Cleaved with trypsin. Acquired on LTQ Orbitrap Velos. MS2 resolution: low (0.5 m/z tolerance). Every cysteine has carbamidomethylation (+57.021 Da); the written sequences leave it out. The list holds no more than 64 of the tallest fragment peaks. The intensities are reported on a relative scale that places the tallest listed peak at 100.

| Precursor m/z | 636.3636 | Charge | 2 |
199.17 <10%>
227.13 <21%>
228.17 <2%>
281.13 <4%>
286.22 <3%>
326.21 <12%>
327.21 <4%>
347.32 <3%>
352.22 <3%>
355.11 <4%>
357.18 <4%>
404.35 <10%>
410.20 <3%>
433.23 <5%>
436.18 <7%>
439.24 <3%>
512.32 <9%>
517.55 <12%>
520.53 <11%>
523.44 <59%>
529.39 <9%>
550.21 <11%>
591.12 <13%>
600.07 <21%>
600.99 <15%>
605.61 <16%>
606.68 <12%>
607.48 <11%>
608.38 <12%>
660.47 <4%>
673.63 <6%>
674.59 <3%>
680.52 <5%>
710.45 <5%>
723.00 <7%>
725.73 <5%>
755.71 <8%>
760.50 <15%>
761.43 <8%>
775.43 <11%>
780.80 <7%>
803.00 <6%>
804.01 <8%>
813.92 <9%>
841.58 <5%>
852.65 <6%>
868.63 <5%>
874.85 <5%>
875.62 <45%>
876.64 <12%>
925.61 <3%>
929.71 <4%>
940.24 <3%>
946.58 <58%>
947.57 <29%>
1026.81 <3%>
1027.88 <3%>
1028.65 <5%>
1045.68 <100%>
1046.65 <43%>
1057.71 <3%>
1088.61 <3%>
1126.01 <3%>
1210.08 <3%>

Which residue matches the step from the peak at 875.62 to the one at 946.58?
That is a gap of 70.96, so it matches alanine (A) (residue mass 71.04).

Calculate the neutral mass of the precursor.
1270.713 Da, calculated as (m/z − 1.00728) × 2.

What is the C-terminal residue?
The residue is lysine (K).

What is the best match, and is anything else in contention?
LIVADNELGSLK [very high, 99%]

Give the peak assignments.
* 199.17 = a2
* 227.13 = b2
* 326.21 = b3
* 347.32 = y3
* 404.35 = y4
* 512.32 = b5
* 517.55 = y5
* 523.44 = y10++
* 608.38 = b6-H2O
* 755.71 = b7
* 760.50 = y7
* 761.43 = y7 13C
* 868.63 = b8
* 875.62 = y8
* 876.64 = y8 13C
* 925.61 = b9
* 946.58 = y9
* 947.57 = y9 13C
* 1028.65 = y10-NH3
* 1045.68 = y10
* 1046.65 = y10 13C

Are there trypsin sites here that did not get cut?
Missed cleavages: none.

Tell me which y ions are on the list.
y3, y4, y5, y7, y8, y9 and y10.